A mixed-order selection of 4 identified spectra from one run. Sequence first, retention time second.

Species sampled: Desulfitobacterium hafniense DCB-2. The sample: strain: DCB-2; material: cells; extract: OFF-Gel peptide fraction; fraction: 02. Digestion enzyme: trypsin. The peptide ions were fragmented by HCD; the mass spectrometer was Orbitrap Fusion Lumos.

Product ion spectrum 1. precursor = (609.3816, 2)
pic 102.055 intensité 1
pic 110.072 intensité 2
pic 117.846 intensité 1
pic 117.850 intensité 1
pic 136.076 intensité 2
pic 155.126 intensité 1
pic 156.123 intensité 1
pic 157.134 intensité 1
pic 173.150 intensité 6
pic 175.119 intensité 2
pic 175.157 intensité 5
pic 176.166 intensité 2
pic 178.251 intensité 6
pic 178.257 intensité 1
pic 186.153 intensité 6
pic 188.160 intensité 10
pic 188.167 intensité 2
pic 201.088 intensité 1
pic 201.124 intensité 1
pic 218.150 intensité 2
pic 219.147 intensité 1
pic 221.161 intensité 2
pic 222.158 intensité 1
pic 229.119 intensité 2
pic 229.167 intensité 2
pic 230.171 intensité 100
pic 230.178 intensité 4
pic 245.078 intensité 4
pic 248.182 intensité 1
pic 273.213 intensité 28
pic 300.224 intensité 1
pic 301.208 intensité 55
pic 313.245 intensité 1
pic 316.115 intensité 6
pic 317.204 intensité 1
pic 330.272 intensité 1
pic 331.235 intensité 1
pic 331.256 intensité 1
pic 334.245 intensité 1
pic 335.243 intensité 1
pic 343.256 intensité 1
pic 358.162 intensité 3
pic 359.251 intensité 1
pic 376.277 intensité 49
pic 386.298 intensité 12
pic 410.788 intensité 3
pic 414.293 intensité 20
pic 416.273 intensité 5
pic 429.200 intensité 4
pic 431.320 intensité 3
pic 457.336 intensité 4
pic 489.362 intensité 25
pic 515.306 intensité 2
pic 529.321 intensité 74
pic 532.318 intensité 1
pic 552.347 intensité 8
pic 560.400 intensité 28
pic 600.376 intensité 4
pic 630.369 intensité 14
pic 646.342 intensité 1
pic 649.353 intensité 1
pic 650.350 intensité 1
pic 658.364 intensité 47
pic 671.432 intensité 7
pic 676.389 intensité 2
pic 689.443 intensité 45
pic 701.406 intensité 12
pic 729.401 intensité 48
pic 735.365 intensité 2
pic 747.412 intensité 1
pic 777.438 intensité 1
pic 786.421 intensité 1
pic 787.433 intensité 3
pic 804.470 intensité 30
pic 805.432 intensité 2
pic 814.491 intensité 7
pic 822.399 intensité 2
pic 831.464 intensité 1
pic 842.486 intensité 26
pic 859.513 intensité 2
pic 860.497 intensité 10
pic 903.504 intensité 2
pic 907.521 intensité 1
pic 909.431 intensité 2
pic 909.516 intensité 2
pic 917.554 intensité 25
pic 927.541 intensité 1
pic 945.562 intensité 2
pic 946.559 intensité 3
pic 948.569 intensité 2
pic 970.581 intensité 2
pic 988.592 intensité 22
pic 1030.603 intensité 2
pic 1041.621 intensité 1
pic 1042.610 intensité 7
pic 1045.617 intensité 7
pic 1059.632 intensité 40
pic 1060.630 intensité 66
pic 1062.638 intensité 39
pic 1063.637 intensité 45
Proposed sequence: (+229.16)-AIDEALK(+229.16), 99%
Assigned peaks: {"102.055": "imm. E", "201.088": "internal EA", "201.124": "internal ID-CO", "229.119": "internal ID", "230.171": "tag ion", "245.078": "internal DE", "273.213": "a1", "301.208": "b1", "316.115": "internal DEA", "358.162": "internal IDE", "359.251": "y1-NH3", "376.277": "y1", "386.298": "a2", "414.293": "b2", "429.200": "internal IDEA", "489.362": "y2", "529.321": "b3", "560.400": "y3", "600.376": "precursor-H2O²⁺", "630.369": "a4", "658.364": "b4", "671.432": "y4-H2O", "689.443": "y4", "701.406": "a5", "729.401": "b5", "804.470": "y5", "814.491": "a6", "842.486": "b6", "917.554": "y6"}
RT: 76.0 min

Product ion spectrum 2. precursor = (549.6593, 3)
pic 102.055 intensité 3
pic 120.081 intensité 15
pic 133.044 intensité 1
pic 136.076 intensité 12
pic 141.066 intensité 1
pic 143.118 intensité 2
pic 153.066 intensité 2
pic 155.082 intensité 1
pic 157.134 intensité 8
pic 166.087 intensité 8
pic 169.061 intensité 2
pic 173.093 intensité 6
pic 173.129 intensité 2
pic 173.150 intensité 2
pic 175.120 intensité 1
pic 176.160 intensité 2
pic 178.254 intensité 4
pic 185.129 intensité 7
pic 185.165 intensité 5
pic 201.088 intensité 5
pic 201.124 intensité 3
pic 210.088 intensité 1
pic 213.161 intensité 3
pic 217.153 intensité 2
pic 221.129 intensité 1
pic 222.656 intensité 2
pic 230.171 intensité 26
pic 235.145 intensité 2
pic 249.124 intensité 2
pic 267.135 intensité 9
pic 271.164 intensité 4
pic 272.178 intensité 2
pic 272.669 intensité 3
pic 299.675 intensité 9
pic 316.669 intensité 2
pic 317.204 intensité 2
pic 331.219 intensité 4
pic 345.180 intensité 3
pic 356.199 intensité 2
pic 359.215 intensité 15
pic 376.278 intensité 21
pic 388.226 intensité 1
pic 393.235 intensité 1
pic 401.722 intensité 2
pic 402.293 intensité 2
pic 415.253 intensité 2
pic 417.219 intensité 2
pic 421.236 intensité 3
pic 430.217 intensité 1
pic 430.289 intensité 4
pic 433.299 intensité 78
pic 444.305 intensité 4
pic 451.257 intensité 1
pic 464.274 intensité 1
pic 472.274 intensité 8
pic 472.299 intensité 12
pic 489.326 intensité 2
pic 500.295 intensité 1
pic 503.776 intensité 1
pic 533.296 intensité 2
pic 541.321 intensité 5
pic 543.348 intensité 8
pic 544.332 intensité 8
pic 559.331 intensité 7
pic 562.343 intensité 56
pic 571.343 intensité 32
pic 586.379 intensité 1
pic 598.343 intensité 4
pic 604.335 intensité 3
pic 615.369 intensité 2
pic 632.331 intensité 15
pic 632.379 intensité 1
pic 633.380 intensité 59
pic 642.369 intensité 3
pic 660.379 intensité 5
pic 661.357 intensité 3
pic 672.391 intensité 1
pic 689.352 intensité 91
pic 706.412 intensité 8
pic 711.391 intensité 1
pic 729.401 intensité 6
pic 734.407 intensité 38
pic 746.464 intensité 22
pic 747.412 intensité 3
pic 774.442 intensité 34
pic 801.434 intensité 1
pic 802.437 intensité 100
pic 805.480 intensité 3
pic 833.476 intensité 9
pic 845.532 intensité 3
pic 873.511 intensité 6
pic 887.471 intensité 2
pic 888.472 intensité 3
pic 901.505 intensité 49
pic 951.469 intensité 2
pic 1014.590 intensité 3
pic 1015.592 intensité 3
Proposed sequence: (+229.16)-EIC(+57.02)GLVLAEGK(+229.16), 99%
Assigned peaks: {"102.055": "imm. E", "133.044": "imm. C(cam)", "157.134": "internal LA-CO", "173.093": "internal AE-CO", "185.129": "internal LA", "185.165": "internal LV-CO", "201.088": "internal AE", "213.161": "internal LV", "217.153": "y2²⁺", "230.171": "tag ion", "272.669": "y3-H2O²⁺", "331.219": "a1", "359.215": "b1", "376.278": "y1", "430.217": "internal C(+57.02)GLV", "433.299": "y2", "444.305": "a2", "472.299": "b2", "544.332": "y3-H2O", "562.343": "y3", "604.335": "a3", "615.369": "y4-H2O", "632.331": "b3", "633.380": "y4", "661.357": "a4", "689.352": "b4", "746.464": "y5", "774.442": "a5", "802.437": "b5", "845.532": "y6", "873.511": "a6", "901.505": "b6", "1014.590": "b7", "1015.592": "b7+i"}
RT: 95.8 min

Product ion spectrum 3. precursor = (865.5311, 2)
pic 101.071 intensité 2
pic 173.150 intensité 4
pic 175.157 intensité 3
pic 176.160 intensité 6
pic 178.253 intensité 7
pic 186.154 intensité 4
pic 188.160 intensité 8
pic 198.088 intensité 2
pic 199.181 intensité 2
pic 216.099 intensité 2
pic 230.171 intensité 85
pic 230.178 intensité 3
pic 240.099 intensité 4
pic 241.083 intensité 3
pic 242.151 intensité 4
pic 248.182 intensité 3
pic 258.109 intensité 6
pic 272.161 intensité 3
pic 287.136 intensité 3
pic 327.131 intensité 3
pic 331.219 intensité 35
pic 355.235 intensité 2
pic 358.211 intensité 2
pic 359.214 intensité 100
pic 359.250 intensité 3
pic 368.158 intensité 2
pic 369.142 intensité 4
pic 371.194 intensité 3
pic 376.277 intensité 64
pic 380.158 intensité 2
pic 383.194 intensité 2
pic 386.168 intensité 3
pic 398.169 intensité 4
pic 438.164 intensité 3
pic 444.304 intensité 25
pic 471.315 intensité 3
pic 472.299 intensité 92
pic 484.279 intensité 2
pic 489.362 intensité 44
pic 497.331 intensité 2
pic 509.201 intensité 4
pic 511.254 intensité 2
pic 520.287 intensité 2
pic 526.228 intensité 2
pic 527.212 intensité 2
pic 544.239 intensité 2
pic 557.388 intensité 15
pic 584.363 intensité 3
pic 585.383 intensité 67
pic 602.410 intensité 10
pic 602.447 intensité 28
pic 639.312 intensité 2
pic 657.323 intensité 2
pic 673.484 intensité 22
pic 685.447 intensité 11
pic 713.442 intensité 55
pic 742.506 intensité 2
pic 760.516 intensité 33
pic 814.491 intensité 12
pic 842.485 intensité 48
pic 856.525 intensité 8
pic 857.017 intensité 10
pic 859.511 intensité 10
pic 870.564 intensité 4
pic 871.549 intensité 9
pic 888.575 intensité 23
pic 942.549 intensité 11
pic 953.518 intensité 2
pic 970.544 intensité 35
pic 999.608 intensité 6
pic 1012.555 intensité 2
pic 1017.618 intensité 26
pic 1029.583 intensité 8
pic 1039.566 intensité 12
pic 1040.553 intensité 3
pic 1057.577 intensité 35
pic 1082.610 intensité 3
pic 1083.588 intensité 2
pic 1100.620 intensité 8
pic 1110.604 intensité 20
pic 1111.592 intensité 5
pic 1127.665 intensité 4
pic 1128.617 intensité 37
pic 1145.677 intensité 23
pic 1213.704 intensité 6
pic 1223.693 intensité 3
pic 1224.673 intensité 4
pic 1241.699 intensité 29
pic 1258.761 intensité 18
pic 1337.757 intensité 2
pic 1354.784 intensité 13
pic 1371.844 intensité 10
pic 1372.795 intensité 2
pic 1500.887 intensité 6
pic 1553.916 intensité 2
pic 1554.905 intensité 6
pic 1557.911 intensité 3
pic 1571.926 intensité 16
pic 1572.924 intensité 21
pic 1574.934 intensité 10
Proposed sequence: (+229.16)-ELLQEQSALLK(+229.16), 99%
Assigned peaks: {"101.071": "imm. Q", "198.088": "internal QS-H2O", "216.099": "internal QS", "230.171": "tag ion", "240.099": "internal QE-H2O", "242.151": "internal LQ", "258.109": "internal QE", "272.161": "internal SAL", "287.136": "internal QSA", "331.219": "a1", "355.235": "internal LLQ", "359.214": "b1", "359.250": "y1-NH3", "368.158": "internal QEQ-H2O", "371.194": "internal LQE", "376.277": "y1", "386.168": "internal QEQ", "444.304": "a2", "472.299": "b2", "484.279": "internal LLQE", "489.362": "y2", "557.388": "a3", "585.383": "b3", "602.447": "y3", "673.484": "y4", "685.447": "a4", "713.442": "b4", "742.506": "y5-H2O", "760.516": "y5", "814.491": "a5", "842.485": "b5", "856.525": "precursor-H2O²⁺", "857.017": "precursor-NH3²⁺", "870.564": "y6-H2O", "871.549": "y6-NH3", "888.575": "y6", "942.549": "a6", "953.518": "b6-NH3", "970.544": "b6", "999.608": "y7-H2O", "1017.618": "y7", "1029.583": "a7", "1039.566": "b7-H2O", "1040.553": "b7-NH3", "1057.577": "b7", "1100.620": "a8", "1110.604": "b8-H2O", "1111.592": "b8-NH3", "1127.665": "y8-H2O", "1128.617": "b8", "1145.677": "y8", "1213.704": "a9", "1223.693": "b9-H2O", "1224.673": "b9-NH3", "1241.699": "b9", "1258.761": "y9", "1337.757": "b10-NH3", "1354.784": "b10", "1371.844": "y10"}
RT: 95.2 min

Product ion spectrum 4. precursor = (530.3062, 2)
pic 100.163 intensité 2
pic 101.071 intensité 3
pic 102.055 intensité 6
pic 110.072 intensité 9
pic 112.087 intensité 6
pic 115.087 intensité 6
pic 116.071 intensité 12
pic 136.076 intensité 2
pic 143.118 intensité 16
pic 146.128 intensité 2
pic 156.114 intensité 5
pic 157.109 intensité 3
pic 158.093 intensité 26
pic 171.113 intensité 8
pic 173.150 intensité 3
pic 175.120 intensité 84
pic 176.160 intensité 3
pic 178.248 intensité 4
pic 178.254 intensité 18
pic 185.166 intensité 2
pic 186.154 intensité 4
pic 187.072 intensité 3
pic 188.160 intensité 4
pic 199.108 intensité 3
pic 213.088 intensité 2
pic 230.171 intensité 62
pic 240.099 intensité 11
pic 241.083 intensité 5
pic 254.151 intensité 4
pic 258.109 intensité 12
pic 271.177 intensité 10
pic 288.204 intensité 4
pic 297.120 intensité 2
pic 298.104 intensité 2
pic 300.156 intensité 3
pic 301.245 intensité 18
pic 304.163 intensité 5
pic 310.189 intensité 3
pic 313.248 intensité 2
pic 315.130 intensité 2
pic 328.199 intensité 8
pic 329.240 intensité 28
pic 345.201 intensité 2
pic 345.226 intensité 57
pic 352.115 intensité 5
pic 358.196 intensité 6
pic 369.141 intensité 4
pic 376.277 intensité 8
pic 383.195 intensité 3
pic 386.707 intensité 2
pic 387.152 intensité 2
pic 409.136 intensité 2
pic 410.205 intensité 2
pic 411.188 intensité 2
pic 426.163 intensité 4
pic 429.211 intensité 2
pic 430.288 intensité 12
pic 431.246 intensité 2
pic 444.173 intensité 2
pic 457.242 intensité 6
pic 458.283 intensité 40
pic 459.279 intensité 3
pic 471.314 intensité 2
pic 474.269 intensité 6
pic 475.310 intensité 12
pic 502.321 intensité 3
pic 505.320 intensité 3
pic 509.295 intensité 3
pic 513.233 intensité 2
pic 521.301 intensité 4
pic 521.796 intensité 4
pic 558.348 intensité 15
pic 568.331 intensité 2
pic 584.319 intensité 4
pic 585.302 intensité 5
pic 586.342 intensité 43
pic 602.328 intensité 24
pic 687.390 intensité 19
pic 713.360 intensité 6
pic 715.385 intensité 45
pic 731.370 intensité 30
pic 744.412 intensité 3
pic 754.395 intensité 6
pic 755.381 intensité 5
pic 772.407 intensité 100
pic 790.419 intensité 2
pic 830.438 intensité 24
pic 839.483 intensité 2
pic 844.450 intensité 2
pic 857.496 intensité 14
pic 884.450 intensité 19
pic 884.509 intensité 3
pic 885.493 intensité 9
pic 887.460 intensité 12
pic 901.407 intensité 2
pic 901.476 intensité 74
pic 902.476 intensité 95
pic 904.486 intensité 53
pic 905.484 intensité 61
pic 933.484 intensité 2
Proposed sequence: (+229.16)-VEQEGIR, 99%
Assigned peaks: {"101.071": "imm. Q", "102.055": "imm. E", "112.087": "imm. R-NH3", "143.118": "internal GI-CO", "157.109": "y1-H2O", "158.093": "y1-NH3", "171.113": "internal GI", "175.120": "y1", "187.072": "internal EG", "230.171": "tag ion", "240.099": "internal EQ-H2O", "258.109": "internal EQ", "271.177": "y2-NH3", "288.204": "y2", "297.120": "internal QEG-H2O", "300.156": "internal EGI", "301.245": "a1", "315.130": "internal QEG", "328.199": "y3-NH3", "329.240": "b1", "345.226": "y3", "369.141": "internal EQE-H2O", "387.152": "internal EQE", "430.288": "a2", "444.173": "internal EQEG", "457.242": "y4-NH3", "458.283": "b2", "474.269": "y4", "521.301": "precursor-H2O²⁺", "521.796": "precursor-NH3²⁺", "558.348": "a3", "568.331": "b3-H2O", "584.319": "y5-H2O", "585.302": "y5-NH3", "586.342": "b3", "602.328": "y5", "687.390": "a4", "713.360": "y6-H2O", "715.385": "b4", "731.370": "y6", "744.412": "a5", "754.395": "b5-H2O", "755.381": "b5-NH3", "772.407": "b5", "857.496": "a6", "885.493": "b6"}
RT: 53.9 min